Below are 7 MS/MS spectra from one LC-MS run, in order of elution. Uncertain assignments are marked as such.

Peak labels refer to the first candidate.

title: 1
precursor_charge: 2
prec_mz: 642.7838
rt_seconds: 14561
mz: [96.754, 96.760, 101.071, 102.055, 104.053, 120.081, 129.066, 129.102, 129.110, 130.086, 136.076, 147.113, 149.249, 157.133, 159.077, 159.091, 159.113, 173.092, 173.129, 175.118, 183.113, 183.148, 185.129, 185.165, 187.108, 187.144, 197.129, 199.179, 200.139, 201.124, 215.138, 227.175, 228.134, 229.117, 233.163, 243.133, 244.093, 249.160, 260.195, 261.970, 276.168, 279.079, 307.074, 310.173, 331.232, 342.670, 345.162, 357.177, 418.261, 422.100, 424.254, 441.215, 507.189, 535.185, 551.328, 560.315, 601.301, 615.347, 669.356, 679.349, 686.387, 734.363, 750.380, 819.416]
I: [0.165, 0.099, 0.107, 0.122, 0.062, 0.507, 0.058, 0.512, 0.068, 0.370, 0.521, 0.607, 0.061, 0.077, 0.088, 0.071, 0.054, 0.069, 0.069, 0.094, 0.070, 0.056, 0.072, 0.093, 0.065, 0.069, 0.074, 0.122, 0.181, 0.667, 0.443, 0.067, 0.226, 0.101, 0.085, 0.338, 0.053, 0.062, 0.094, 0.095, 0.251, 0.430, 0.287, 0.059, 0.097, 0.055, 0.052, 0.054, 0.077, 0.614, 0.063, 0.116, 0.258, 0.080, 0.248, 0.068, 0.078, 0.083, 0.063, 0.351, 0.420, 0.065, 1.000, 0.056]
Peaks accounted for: 147.113: y1, 260.195: y2, 331.232: y3, 418.261: y4, 679.349: y6, 750.380: y7, 307.074: b2, 422.100: b3, 535.185: b4, 129.102: y1-H2O, 130.086: y1-NH3, 615.347: y6-CH4SO, 279.079: a2, 507.189: a4, 104.053: immonium M, 136.076: immonium Y
Proposed peptide: C[Pyro-carbamidomethyl]YDIANM[Oxidation]SAIK 75%

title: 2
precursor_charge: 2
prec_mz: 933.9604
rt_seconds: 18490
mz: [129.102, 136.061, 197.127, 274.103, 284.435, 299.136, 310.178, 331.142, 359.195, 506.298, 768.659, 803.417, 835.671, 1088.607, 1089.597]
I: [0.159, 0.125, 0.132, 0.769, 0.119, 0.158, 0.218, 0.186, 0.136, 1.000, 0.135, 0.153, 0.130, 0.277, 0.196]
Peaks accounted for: 310.178: y2, 506.298: y4, 1088.607: y10, 274.103: b3, 129.102: y1-H2O, 803.417: y7-H2O, 197.127: int(PV)
Proposed peptide: TGDIEDFPGLDSIPVYK picked at isotope +1 90%
Calculated mass: 1864.9095 Da
Bonds covered: 4 of 16

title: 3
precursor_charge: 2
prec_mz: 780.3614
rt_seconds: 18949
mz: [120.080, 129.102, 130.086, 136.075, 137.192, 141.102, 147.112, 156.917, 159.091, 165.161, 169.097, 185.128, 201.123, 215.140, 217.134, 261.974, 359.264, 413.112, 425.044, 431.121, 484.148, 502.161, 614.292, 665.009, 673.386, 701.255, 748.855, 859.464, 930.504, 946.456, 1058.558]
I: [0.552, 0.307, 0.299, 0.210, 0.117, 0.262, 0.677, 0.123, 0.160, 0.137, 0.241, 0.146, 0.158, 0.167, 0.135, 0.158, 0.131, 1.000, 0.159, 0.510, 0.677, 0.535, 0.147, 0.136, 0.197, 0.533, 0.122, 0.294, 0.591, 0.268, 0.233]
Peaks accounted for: 147.112: y1, 359.264: y3, 673.386: y6, 859.464: y7, 930.504: y8, 1058.558: y9, 431.121: b4, 502.161: b5, 701.255: b7, 129.102: y1-H2O, 130.086: y1-NH3, 413.112: b4-H2O, 484.148: b5-H2O, 159.091: immonium W
Proposed peptide: C[Pyro-carbamidomethyl]ADTAQAWADQLVK 70%

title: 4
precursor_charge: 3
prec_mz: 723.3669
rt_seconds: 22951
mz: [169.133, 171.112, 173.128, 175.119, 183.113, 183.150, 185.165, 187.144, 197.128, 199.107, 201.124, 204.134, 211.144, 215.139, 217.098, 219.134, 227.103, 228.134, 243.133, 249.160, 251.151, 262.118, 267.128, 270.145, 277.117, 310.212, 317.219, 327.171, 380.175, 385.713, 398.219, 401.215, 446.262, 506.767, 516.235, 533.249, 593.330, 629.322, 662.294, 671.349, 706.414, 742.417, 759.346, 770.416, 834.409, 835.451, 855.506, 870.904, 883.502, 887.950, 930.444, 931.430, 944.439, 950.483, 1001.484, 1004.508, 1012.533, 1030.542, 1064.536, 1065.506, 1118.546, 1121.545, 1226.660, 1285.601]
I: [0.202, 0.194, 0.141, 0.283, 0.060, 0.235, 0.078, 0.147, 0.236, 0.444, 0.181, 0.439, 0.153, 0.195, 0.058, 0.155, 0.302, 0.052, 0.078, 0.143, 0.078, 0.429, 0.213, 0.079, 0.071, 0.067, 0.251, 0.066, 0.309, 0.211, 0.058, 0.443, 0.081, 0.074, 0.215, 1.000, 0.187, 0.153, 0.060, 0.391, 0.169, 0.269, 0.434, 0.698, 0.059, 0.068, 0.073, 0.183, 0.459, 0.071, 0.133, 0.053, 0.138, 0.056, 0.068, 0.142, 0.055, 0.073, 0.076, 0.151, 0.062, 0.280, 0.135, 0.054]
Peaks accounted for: 204.134: y2, 317.219: y3, 446.262: y4, 593.330: y5, 706.414: y6, 835.451: y7, 950.483: y8, 1065.506: y9, 1285.601: y11, 671.349: b7, 770.416: b8, 385.713: b8²⁺, 883.502: b9, 327.171: b7-H2O²⁺, 742.417: a8, 855.506: a9, 270.145: int(PAT)
Proposed peptide: SSRPATAVLYGN[Deamidated]DEIFEIGK 75%

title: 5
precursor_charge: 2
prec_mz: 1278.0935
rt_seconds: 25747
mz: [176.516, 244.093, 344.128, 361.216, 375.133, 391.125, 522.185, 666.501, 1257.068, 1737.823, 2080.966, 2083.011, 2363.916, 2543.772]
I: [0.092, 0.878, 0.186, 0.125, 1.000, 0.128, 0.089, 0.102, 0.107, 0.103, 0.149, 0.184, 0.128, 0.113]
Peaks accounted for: 361.216: y3, 2080.966: y17, 244.093: b2, 375.133: b3
Proposed peptide: NEMVPM[Oxidation]DLIQELFDQGWMSVR picked at isotope +1 35%; alternatively NEMVPMDLIQELFDQGWM[Oxidation]SVR picked at isotope +1 25%

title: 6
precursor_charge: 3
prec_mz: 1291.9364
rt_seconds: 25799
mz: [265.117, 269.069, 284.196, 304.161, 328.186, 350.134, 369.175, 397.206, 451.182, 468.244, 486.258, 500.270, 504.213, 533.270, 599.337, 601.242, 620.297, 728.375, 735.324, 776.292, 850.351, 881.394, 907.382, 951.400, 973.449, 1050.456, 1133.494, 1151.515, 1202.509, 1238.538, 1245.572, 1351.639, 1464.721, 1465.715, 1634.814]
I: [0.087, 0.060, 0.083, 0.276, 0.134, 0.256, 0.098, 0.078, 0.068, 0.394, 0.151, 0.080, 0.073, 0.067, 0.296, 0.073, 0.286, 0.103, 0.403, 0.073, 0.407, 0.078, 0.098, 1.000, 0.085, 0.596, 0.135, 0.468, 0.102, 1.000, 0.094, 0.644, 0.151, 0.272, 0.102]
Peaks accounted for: 304.161: y2, 533.270: y4, 620.297: y5, 735.324: y6, 850.351: y7, 951.400: y8, 1050.456: y9, 1151.515: y10, 1238.538: y11, 1351.639: y12, 1464.721: y13, 1634.814: y15, 328.186: b3, 486.258: b5, 599.337: b6, 728.375: b7, 1245.572: b11, 1133.494: y10-H2O, 397.206: b4-H2O, 468.244: b5-H2O, 265.117: int(TY), 284.196: int(GLL), 350.134: int(YEG), 451.182: int(TYEG), 1465.715: y13+i
Proposed peptide: DIVSALEC[Carbamidomethyl]EDLEQDVQTYEGLLLSTVTDDSTQER picked at isotope +2 95%
Calculated mass: 3870.7841 Da
Bonds covered: 17 of 33

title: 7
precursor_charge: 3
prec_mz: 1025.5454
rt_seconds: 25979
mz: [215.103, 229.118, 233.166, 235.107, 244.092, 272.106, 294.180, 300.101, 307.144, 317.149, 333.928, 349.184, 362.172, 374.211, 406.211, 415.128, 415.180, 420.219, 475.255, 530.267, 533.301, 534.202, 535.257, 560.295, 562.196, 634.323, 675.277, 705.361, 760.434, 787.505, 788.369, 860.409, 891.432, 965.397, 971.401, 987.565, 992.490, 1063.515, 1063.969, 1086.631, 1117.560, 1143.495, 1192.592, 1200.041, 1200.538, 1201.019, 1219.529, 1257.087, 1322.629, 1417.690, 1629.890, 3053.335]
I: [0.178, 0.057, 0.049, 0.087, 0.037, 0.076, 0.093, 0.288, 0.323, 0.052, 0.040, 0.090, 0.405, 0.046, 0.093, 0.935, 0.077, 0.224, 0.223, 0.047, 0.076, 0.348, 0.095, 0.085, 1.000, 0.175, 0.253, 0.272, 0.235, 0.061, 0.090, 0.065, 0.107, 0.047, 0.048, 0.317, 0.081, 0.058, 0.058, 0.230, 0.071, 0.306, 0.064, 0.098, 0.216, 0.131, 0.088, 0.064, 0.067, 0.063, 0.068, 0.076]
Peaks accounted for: 349.184: y3, 420.219: y4, 533.301: y5, 760.434: y7, 987.565: y9, 1086.631: y10, 1629.890: y15, 215.103: b2, 362.172: b3, 475.255: b4
Proposed peptide: DVFILGGTDDIQGILDDSLVNINLIASSR picked at isotope +1 90%
Calculated mass: 3072.5979 Da
Bonds covered: 10 of 28

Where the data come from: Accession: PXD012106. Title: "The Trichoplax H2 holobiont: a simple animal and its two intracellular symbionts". In terms of species, the sample is from Trichoplax sp. H2. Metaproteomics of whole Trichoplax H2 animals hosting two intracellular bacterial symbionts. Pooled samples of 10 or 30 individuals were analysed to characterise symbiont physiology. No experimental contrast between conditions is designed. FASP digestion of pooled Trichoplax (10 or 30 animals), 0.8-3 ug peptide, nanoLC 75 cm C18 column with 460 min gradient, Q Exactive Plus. Recorded for this sample: material: whole animals. Cleaved with trypsin. Fragmented using HCD.